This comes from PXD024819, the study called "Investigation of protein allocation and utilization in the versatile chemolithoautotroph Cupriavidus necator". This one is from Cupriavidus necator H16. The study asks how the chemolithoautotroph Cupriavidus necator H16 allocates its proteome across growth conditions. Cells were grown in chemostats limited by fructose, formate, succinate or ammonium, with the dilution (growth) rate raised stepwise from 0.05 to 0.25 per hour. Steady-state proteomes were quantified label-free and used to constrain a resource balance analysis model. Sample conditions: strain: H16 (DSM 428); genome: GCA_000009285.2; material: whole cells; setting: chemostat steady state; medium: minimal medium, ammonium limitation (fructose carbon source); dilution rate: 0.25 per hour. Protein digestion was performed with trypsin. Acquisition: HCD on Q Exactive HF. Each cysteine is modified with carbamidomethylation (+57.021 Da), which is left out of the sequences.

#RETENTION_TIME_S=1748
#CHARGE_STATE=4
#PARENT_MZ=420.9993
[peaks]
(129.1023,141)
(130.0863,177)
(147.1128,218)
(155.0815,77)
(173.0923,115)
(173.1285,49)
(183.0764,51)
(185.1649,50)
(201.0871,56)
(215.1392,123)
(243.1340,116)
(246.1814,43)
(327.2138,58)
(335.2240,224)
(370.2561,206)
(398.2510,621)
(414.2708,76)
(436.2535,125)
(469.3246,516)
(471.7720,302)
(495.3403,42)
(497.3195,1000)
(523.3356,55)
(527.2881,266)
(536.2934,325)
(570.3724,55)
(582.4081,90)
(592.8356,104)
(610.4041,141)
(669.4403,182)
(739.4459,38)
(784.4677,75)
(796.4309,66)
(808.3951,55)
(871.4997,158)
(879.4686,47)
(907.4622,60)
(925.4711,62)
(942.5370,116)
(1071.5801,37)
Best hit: RLGAVIEASDVRPAVK
Chance of being right: 99%
Elemental formula: C73H129N23O22 | Precursor mass error: -0.1 ppm | Matched intensity: 91% | Backbone bonds with an ion: 12 of 15 | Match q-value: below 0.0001 | Measured neutral mass: 1679.968 Da | Residues whose order the peaks leave open: R1-G3, P13-A14
Peak labels: [(497.3195, "b5"), (398.2510, "b4"), (469.3246, "a5"), (536.2934, "y10²⁺"), (471.7720, "y9²⁺"), (527.2881, "y10-H2O²⁺"), (335.2240, "y6²⁺"), (147.1128, "y1"), (370.2561, "a4"), (669.4403, "y6"), (130.0863, "y1-NH3"), (871.4997, "y8"), (610.4041, "b6"), (129.1023, "y1-H2O"), (436.2535, "y8²⁺"), (215.1392, "internal-IE-CO"), (243.1340, "internal-IE"), (942.5370, "y9"), (173.0923, "internal-EA-CO"), (592.8356, "y11²⁺"), (582.4081, "a6"), (414.2708, "y4"), (784.4677, "y7"), (327.2138, "b3"), (201.0871, "internal-EA"), (570.3724, "y5"), (183.0764, "internal-EA-H2O"), (246.1814, "y2"), (739.4459, "b7"), (1071.5801, "y10")]